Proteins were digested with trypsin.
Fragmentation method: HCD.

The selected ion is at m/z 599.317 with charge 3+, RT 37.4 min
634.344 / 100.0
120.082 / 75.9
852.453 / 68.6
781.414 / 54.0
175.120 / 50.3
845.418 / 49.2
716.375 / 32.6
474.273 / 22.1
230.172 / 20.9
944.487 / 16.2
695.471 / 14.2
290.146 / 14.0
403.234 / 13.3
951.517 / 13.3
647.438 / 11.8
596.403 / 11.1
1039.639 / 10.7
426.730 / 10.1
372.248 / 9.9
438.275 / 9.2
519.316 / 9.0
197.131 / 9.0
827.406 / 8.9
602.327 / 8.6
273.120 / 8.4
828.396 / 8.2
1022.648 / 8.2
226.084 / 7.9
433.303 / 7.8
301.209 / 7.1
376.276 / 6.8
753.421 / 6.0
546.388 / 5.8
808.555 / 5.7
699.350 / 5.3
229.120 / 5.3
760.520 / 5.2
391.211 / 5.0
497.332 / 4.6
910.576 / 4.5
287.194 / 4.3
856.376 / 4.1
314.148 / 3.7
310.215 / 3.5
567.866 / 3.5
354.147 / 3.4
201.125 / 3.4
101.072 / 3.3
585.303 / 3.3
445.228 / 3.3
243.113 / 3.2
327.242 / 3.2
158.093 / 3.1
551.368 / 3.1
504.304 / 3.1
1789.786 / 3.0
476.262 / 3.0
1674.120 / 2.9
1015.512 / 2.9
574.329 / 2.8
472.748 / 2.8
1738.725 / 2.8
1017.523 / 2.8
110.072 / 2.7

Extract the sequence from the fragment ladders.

The precursor has m/z 599.317 and charge 3+, which gives a neutral mass of 1794.929 Da.

y series, reading in from the C-terminus, initial value water plus a proton (19.018):
y1 175.120: +156.102 = R
y2 290.146: +115.026 = D
y3 403.234: +113.088 = L/I
y4 474.273: +71.039 = A
y5 602.327: +128.054 = Q
y6 716.375: +114.048 = N
y7 845.418: +129.043 = E
y8 944.487: +99.069 = V
Going from the last y ion to the whole peptide (MH+): 851.45 = unidentified residues

b series, read from the N-terminus, starting from a proton (1.007):
b1 301.209: +300.202 = A with the terminal +229.16
b2 372.248: +71.039 = A
b3 519.316: +147.068 = F
b4 634.344: +115.028 = D
b5 781.414: +147.070 = F
b6 852.453: +71.039 = A
b7 951.517: +99.064 = V

Assigned peptide [TMT6plex]-AAFDFAVENQALDR, theoretical mass 1794.910 Da. Caveat: nothing in these steps tells L from I.

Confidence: 0.99
Labelled peaks: imm(Q) (101.072), imm(F) (120.082), y1-NH3 (158.093), y1 (175.120), internal-VE-CO (201.125), internal-VE (229.120), tag ion (230.172), internal-NQ (243.113), y2-NH3 (273.120), y2 (290.146), b1 (301.209), internal-NQA (314.148), b2 (372.248), y3 (403.234), y8²⁺ (472.748), y4 (474.273), b3 (519.316), y5-NH3 (585.303), y5 (602.327), b4 (634.344), y6-NH3 (699.350), y6 (716.375), a5 (753.421), b5 (781.414), y7-H2O (827.406), y7-NH3 (828.396), y7 (845.418), b6 (852.453), y8 (944.487), b7 (951.517)